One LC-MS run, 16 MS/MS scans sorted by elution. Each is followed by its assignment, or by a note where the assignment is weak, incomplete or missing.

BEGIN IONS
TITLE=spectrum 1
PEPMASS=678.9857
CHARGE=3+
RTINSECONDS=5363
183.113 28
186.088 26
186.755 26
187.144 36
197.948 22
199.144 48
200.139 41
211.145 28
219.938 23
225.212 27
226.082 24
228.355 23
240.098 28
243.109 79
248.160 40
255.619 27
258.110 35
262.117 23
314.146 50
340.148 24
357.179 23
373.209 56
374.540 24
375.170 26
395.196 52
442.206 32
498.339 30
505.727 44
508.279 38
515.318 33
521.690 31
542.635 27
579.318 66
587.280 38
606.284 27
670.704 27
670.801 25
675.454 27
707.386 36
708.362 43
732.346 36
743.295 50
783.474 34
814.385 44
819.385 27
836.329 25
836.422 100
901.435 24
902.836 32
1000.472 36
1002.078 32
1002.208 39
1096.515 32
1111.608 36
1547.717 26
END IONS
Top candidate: NQAQGEDVEQVQEAIM(ox)TK with an M+1 precursor (0.98)
Bond coverage: 10 of 17; Taxon: Chlorobaculum tepidum
Peaks accounted for: 226.082: b2-NH3, 243.109: b2, 248.160: y2, 314.146: b3, 357.179: VEQ internal, 395.196: y3, 442.206: b4, 508.279: y4, 515.318: y5-CH4SO, 579.318: y5, 708.362: y6, 743.295: b7, 819.385: y7-NH3, 836.422: y7

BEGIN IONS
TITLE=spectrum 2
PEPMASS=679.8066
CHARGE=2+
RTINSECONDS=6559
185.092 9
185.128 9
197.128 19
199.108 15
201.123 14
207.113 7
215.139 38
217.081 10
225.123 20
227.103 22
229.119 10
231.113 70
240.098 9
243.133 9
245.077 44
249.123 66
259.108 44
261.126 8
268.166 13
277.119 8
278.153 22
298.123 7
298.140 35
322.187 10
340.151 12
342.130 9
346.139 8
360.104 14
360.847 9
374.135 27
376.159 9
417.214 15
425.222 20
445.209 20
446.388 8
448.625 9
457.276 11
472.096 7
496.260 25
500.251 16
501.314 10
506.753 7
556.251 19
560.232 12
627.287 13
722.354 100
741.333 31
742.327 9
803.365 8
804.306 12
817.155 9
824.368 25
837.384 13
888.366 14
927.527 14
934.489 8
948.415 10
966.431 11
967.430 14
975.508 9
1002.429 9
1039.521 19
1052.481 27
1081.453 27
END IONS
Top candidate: ELDLM(ox)NAYW(diox)R (0.85)
Bond coverage: 6 of 9; Taxon: Chlorobaculum tepidum
Peaks accounted for: 215.139: a2, 225.123: b2-H2O, 243.133: b2, 340.151: b3-H2O, 376.159: y2-NH3, 556.251: y3, 627.287: y4, 741.333: y5, 803.365: b7, 824.368: y6-CH4SO, 888.366: y6, 948.415: b8-H2O, 966.431: b8, 967.430: b8 isotope, 1052.481: y8-CH4SO

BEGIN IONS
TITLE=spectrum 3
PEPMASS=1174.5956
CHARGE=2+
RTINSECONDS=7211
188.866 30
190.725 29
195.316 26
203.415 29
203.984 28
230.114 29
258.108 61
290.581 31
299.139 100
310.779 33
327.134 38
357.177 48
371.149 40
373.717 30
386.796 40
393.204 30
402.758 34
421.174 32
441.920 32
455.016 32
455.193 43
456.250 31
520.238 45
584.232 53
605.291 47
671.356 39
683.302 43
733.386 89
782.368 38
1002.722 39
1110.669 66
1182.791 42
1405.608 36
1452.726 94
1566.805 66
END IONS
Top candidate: YYQEVVLTEQTFIKDQNTK with an M+1 precursor (0.90)
Bond coverage: 8 of 18; Taxon: Chlorobaculum tepidum
Peaks accounted for: 299.139: a2, 327.134: b2, 357.177: QEV internal, 421.174: YQE internal, 455.193: b3, 520.238: YQEV internal, 584.232: b4, 605.291: y5, 683.302: b5, 733.386: y6, 782.368: b6, 1452.726: y12

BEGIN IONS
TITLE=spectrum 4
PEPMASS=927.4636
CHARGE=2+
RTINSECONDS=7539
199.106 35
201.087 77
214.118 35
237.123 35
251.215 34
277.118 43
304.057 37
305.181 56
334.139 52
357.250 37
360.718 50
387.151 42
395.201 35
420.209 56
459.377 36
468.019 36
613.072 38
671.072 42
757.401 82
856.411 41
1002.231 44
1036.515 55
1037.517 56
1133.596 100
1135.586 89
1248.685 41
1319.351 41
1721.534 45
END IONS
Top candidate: AEFEGAIVSSETVLDTGK with an M+1 precursor (0.90)
Bond coverage: 5 of 17; Taxon: Chlorobaculum tepidum
Peaks accounted for: 201.087: b2, 305.181: y3, 334.139: FEG internal, 420.209: y4, 1036.515: y10, 1037.517: y10 isotope, 1135.586: y11

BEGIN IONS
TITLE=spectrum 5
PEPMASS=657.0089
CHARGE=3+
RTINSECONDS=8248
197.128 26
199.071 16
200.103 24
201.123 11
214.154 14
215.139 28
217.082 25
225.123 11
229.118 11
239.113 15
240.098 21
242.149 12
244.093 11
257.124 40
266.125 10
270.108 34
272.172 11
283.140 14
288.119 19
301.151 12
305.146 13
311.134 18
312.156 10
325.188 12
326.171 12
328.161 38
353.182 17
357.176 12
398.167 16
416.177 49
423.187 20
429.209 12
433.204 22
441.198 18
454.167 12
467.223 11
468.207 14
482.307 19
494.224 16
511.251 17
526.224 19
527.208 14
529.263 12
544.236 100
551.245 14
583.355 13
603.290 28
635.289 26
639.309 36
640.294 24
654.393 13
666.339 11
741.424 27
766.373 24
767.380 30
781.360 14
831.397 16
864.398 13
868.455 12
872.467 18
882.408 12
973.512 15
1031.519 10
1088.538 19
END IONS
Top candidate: HQFPGVDTLTMSATPIPR with an M+1 precursor (0.99)
Bond coverage: 11 of 17; Taxon: Chlorobaculum tepidum
Peaks accounted for: 266.125: b2, 272.172: y2, 482.307: y4, 583.355: y5, 654.393: y6, 666.339: b6, 741.424: y7, 781.360: b7, 864.398: b8-H2O, 872.467: y8, 882.408: b8, 973.512: y9

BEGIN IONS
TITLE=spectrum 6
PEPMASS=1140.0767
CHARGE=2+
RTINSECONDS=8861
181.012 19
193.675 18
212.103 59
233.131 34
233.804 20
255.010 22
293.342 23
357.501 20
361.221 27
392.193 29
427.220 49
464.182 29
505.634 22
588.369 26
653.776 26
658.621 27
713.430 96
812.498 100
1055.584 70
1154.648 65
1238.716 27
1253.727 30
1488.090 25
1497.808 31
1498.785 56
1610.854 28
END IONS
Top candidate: EEPN(deam)PTLDEVVQDVPGVVVSR (0.65); alternatively EEPNPTLDEVVQDVPGVVVSR with an M+1 precursor (0.25)
The extra dalton could be deamidation or an isotope peak.
Taxon: Chlorobaculum tepidum
Peaks accounted for, taking the likeliest candidate: 361.221: y3, 427.220: N(deam)PTL internal, 713.430: y7, 812.498: y8, 1055.584: y10, 1154.648: y11, 1253.727: y12, 1497.808: y14, 1610.854: y15

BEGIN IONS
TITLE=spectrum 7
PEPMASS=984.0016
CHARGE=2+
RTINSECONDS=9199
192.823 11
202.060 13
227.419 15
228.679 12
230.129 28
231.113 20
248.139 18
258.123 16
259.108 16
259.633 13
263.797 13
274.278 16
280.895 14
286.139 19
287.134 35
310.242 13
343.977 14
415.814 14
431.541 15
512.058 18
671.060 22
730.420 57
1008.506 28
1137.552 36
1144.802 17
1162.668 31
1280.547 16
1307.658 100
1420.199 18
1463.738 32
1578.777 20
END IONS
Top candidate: QFLDGVGIEYDINQISR (0.90)
Bond coverage: 6 of 16; Taxon: Chlorobaculum tepidum
Peaks accounted for: 248.139: a2, 258.123: b2-H2O, 259.108: b2-NH3, 286.139: LDG internal, 730.420: y6, 1008.506: y8, 1137.552: y9, 1307.658: y11, 1463.738: y13, 1578.777: y14

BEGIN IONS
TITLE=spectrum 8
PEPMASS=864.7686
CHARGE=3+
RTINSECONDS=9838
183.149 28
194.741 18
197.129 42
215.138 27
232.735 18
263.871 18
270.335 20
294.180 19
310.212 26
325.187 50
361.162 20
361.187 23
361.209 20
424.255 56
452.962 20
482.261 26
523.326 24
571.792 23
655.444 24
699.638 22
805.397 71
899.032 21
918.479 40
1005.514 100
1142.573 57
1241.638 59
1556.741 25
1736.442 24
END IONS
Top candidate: ELKETMGSVDFIVHSIGMSQNIR with an M+1 precursor (0.60)
Peaks accounted for: 215.138: a2, 482.261: b4-H2O, 571.792: y10 2+, 805.397: y7, 918.479: y8, 1005.514: y9, 1142.573: y10, 1241.638: y11

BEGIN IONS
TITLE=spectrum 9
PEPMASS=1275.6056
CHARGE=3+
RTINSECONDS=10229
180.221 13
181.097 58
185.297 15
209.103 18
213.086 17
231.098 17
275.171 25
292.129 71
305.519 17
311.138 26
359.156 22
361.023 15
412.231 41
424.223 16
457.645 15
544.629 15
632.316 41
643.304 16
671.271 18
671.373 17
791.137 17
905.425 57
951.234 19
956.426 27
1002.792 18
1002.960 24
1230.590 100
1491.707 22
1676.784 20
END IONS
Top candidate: YQTEQGYLYFVIDKDGNIGQNFPLDSWGYHAGK with an M+1 precursor (0.85)
Bond coverage: 8 of 32; Taxon: Chlorobaculum tepidum
Peaks accounted for: 209.103: HA internal, 213.086: TE-H2O internal, 231.098: TE internal, 275.171: y3, 292.129: b2, 311.138: YF internal, 359.156: QTE internal, 412.231: y4, 424.223: LYF internal, 632.316: y6, 905.425: y8, 1230.590: y11, 1491.707: y13, 1676.784: y15

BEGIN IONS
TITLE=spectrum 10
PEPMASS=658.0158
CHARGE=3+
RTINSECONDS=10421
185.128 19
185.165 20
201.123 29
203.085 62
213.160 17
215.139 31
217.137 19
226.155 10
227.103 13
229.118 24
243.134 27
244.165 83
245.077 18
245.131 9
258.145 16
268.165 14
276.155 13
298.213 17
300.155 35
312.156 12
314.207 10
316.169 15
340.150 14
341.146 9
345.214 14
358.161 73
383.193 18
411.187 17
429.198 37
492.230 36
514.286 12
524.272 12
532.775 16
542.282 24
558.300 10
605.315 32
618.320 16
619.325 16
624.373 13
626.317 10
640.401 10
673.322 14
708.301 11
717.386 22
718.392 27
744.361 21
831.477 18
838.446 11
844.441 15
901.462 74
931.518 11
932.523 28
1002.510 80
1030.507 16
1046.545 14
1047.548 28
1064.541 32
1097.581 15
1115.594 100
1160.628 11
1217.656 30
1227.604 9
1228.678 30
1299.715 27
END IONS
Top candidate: AMLEDIAILTGGT(-h2o)VISEEK (0.85)
Bond coverage: 11 of 18; Taxon: Chlorobaculum tepidum
Peaks accounted for: 203.085: b2, 258.145: y2-H2O, 276.155: y2, 298.213: IAI internal, 300.155: DIA internal, 316.169: b3, 340.150: LED-H2O internal, 358.161: LED internal, 429.198: EDIA internal, 492.230: y4, 558.300: y11 2+, 605.315: y5, 673.322: b6, 744.361: b7, 844.441: y8, 901.462: y9, 1002.510: y10, 1097.581: y11-H2O, 1115.594: y11, 1228.678: y12, 1299.715: y13

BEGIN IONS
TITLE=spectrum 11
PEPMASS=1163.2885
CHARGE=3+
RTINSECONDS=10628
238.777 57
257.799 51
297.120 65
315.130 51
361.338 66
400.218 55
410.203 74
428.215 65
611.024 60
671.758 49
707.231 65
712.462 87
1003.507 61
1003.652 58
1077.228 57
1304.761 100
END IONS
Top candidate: EAGGIVTGIAGSDDVFAHTSILAGSPLTHPLLLEK with an M+1 precursor (0.60)
Peaks accounted for: 297.120: b4-H2O, 315.130: b4, 400.218: a5, 410.203: b5-H2O, 428.215: b5, 712.462: y6, 1304.761: y12

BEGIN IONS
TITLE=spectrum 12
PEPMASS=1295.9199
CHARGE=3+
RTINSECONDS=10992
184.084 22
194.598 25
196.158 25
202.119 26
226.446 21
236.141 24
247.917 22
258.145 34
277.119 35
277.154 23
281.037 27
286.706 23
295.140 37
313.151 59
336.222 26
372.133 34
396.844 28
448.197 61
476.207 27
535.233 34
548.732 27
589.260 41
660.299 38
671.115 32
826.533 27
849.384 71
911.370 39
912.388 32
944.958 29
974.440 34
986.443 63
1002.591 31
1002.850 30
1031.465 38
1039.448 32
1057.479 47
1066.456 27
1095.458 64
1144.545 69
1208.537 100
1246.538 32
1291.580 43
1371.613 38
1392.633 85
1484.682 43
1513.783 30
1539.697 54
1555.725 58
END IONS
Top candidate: YFHSM(ox)LDQGIYLAPSQFEAMFTSFAHTDEDLEK with an M+1 precursor (0.90)
Bond coverage: 13 of 32; Taxon: Chlorobaculum tepidum
Peaks accounted for: 258.145: y2-H2O, 277.119: FE internal, 277.154: IY internal, 295.140: PSQ-H2O internal, 313.151: PSQ internal, 372.133: HSM(ox) internal, 448.197: b3, 535.233: b4, 589.260: PSQFE internal, 660.299: PSQFEA internal, 849.384: y7, 974.440: b8-CH4SO, 986.443: y8, 1031.465: b9-CH4SO, 1057.479: y9, 1095.458: b9, 1144.545: b10-CH4SO, 1208.537: b10, 1291.580: y11, 1371.613: b11, 1392.633: y12, 1484.682: b12, 1539.697: y13, 1555.725: b13

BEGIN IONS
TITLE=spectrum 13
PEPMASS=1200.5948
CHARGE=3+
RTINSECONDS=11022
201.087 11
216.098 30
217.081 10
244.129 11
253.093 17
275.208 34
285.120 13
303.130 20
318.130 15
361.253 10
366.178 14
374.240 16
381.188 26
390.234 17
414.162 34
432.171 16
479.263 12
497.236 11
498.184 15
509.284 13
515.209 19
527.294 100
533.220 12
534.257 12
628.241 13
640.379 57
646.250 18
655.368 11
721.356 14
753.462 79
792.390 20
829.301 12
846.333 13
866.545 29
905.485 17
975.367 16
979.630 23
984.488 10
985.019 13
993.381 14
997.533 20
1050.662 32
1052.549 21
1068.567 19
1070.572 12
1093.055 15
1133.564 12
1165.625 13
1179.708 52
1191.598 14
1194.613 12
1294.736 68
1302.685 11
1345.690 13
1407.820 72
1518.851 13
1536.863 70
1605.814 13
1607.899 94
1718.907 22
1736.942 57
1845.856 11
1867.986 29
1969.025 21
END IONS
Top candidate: VFDTALKEAEQLKDEYISSEHLFIAMSEAGVK with an M+1 precursor (0.65); alternatively VFDTALKEAEQ(deam)LKDEYISSEHLFIAMSEAGVK (0.25)
The extra dalton could be deamidation or an isotope peak.
Taxon: Chlorobaculum tepidum
Peaks accounted for, taking the likeliest candidate: 374.240: y4, 479.263: b9-H2O 2+, 534.257: b5, 721.356: y7, 792.390: y8, 905.485: y9, 1052.549: y10, 1165.625: y11, 1194.613: precursor-NH3 3+, 1302.685: y12, 1345.690: b12, 1605.814: y15, 1718.907: y16

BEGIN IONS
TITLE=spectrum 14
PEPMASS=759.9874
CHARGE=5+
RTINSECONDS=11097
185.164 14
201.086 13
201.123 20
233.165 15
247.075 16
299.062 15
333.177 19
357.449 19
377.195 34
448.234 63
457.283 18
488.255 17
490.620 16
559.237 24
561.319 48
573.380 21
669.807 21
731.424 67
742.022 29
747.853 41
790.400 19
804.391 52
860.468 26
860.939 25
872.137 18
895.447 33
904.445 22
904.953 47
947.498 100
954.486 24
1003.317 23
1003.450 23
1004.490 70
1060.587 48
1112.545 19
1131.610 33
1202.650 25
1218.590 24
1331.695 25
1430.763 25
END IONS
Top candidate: AKDEDAGTLHHYVGLLSVGGSDAAVEAALSEGLLAAMR with an M+1 precursor (0.90)
Bond coverage: 17 of 37; Taxon: Chlorobaculum tepidum
Peaks accounted for: 201.086: EA internal, 201.123: LS internal, 377.195: y3, 448.234: y4, 559.237: b5, 561.319: y5, 669.807: b12 2+, 731.424: y7, 747.853: b14 2+, 804.391: b15 2+, 860.468: y8, 860.939: b16 2+, 895.447: b17-H2O 2+, 904.445: b17 2+, 904.953: b17 2+ isotope, 947.498: y9, 1060.587: y10, 1131.610: y11, 1202.650: y12, 1331.695: y13, 1430.763: y14

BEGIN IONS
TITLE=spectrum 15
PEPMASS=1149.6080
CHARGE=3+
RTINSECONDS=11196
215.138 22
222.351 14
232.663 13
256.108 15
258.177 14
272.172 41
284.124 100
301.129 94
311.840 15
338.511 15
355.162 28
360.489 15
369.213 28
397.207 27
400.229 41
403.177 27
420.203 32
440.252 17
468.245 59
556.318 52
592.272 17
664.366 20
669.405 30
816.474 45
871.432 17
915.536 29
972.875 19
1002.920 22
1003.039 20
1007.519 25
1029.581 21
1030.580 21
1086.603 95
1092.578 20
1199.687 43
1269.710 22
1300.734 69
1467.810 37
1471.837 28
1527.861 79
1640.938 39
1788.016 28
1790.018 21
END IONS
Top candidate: WGGFPGEIAPVGVDKM(ox)FLGGLTLGNVFIGVQPR with an M+2 precursor (0.65); alternatively WGGFP(ox)GEIAPVGVDKMFLGGLTLGNVFIGVQPR with an M+2 precursor (0.20)
Too few site-determining ions to place the modification firmly.
Taxon: Chlorobaculum tepidum
Peaks accounted for, taking the likeliest candidate: 215.138: LT internal, 272.172: y2, 284.124: PGE internal, 301.129: b3, 397.207: PGEI internal, 400.229: y3, 468.245: PGEIA internal, 556.318: y5, 669.405: y6, 816.474: y7, 915.536: y8, 1029.581: y9, 1030.580: y9 isotope, 1086.603: y10, 1199.687: y11, 1300.734: y12, 1527.861: y15, 1640.938: y16, 1788.016: y17

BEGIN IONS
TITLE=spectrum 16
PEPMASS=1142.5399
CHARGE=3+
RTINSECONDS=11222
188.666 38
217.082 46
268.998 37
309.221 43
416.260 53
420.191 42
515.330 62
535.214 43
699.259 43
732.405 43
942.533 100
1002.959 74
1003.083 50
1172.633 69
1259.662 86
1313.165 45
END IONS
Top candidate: GFSDEYLIMSSMAQSAFATQSTELAQDVLQR with an M+1 precursor (0.60)
Peaks accounted for: 416.260: y3, 515.330: y4, 699.259: b6, 942.533: y8, 1172.633: y10, 1259.662: y11

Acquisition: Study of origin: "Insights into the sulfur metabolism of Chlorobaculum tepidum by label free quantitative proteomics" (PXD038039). This sample is of Chlorobaculum tepidum TLS origin. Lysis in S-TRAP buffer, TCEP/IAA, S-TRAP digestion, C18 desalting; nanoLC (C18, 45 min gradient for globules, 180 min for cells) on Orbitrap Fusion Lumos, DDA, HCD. Sample conditions: material: whole cell lysate; time: 40 hours post incubation. Proteins were subjected to digestion with trypsin. The data were collected using HCD fragmentation.